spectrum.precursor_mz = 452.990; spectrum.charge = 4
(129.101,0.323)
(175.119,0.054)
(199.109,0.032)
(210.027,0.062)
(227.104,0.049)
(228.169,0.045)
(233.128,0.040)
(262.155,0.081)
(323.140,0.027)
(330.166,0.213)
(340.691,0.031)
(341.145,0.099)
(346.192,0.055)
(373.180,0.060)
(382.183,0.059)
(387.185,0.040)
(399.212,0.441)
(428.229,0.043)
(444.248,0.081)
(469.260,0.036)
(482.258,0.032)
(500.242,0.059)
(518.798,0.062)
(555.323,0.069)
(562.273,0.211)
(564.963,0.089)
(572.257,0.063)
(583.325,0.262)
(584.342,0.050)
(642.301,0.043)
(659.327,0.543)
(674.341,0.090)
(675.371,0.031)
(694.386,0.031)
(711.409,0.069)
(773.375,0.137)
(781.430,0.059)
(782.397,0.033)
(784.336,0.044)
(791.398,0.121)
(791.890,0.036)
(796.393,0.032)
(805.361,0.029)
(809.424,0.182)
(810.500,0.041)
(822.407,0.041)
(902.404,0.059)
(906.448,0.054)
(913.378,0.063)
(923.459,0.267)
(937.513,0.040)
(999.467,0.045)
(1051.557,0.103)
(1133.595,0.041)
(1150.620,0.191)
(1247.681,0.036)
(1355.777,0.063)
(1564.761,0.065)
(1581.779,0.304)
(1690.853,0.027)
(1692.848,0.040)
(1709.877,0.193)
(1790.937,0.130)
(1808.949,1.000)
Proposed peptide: VKTDRPLPENPYHSR 99%
Modifications: none
Chemical formula: C79H125N25O24
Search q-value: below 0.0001
Order not fixed by the main ion series: T3-D4, R5-L7
Assignments: 175.12 y1 | 262.16 y2 | 399.21 y3 | 562.27 y4 | 659.33 y5 | 330.17 y5++ | 773.38 y6 | 387.19 y6++ | 902.40 y7 | 999.47 y8 | 500.24 y8++ | 1581.78 y13 | 791.40 y13++ | 1709.88 y14 | 228.17 b2 | 444.25 b4 | 518.80 b9++ | 346.19 b9+++ | 1150.62 b10 | 1247.68 b11 | 382.18 y3-NH3 | 642.30 y5-NH3 | 674.34 y11-H2O++ | 1564.76 y13-NH3 | 782.40 y13-H2O++ | 1692.85 y14-NH3 | 583.33 b5-NH3 | 340.69 b6-NH3++ | 1133.60 b10-NH3 | 1808.95 prec | 199.11 internal PE-CO | 227.10 internal PE | 341.15 internal PEN

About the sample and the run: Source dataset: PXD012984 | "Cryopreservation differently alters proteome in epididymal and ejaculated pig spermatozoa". Species sampled: Sus scrofa domesticus. Sample conditions: material: spermatozoa. Digest: trypsin. The mass spectrometer used for acquisition was TripleTOF 5600.